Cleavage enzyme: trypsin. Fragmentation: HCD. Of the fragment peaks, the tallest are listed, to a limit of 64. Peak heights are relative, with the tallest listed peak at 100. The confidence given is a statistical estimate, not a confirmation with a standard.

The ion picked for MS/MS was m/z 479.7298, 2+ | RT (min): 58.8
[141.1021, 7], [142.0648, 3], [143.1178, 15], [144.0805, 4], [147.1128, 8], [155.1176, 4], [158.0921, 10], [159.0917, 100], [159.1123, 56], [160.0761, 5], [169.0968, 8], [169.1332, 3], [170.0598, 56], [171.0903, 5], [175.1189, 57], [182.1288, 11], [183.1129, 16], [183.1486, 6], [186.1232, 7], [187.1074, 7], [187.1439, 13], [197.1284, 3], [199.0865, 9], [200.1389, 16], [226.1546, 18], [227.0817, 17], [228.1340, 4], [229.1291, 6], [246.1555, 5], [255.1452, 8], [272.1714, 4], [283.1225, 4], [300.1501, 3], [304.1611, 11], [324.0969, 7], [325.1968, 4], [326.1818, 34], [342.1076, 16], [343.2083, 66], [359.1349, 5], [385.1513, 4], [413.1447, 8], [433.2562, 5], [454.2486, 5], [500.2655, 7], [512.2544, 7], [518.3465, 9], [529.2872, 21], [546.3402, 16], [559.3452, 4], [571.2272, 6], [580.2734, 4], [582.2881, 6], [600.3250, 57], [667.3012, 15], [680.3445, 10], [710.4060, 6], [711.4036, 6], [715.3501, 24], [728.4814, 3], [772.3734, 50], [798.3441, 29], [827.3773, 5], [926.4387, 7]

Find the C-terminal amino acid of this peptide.
Arginine (R).

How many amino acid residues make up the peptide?
The peptide has 8 residues.

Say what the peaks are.
| m/z | ion |
|---|---|
| 175.1189 | y1 |
| 246.1555 | y2 |
| 343.2083 | y3 |
| 529.2872 | y4 |
| 600.3250 | y5 |
| 715.3501 | y6 |
| 772.3734 | y7 |
| 359.1349 | b3 |
| 158.0921 | y1-NH3 |
| 229.1291 | y2-NH3 |
| 325.1968 | y3-H2O |
| 326.1818 | y3-NH3 |
| 141.1021 | int(PA-CO) |
| 169.0968 | int(PA) |
| 159.0917 | immonium W |

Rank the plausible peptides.
  WGDAWPAR, probability 99%
Another precursor seems to contribute: SVQVPKMSFEER, 3+, precursor 479.58. Ions: b2 187.1074, y2 304.1611, y4 580.2734, y5 667.3012, y6 798.3441, y7 926.4387